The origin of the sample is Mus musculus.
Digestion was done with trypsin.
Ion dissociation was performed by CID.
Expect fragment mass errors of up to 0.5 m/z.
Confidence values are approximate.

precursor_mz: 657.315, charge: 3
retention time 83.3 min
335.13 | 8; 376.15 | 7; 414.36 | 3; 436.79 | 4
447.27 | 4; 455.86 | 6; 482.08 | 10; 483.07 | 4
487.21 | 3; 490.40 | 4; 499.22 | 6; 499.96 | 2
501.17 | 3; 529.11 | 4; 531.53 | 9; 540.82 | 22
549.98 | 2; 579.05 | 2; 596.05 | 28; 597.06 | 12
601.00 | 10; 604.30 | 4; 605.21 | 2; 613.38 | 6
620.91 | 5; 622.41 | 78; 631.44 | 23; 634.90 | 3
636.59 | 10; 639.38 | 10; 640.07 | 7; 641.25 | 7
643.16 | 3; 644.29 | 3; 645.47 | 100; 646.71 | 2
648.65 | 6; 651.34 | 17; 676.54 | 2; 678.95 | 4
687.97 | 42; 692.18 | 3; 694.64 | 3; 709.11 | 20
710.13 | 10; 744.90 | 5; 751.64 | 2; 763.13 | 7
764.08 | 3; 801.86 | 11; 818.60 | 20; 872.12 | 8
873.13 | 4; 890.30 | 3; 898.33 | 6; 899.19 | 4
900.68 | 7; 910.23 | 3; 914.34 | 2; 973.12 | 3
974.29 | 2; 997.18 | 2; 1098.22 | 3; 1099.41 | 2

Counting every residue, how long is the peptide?
Its length is 14 residues.

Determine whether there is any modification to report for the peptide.
Yes, it has a TMT 6/10/11-plex tag on the N-terminus and carbamidomethylation on C13.

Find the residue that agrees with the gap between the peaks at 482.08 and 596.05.
The residue mass of asparagine (N) is 114.04, which matches the gap of 113.97.

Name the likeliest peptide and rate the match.
(+229.16)-GYPSEFSTYLNFC(+57.02)R
How sure: 99%

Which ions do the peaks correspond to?
- 482.08: y3
- 596.05: y4
- 709.11: y5
- 872.12: y6
- 973.12: y7
- 487.21: y7++
- 604.30: y9++
- 763.13: b5
- 910.23: b6
- 997.18: b7
- 1098.22: b8
- 631.44: b9++
- 687.97: b10++
- 818.60: b12++
- 529.11: b3-H2O
- 540.82: b8-H2O++
- 622.41: b9-H2O++
- 651.34: p-H2O+++
- 483.07: y3 iso1
- 597.06: y4 iso1
- 710.13: y5 iso1
- 764.08: b5 iso1
- 873.13: y6 iso1
- 974.29: y7 iso1
- 1099.41: b8 iso1

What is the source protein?
Casein kinase I isoform epsilon (Csnk1e, Q9JMK2), residues 243 to 256.

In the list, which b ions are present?
b5, b6, b7, b8, b9, b10 and b12.

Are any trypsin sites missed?
No missed cleavages.

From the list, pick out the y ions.
y3, y4, y5, y6, y7 and y9.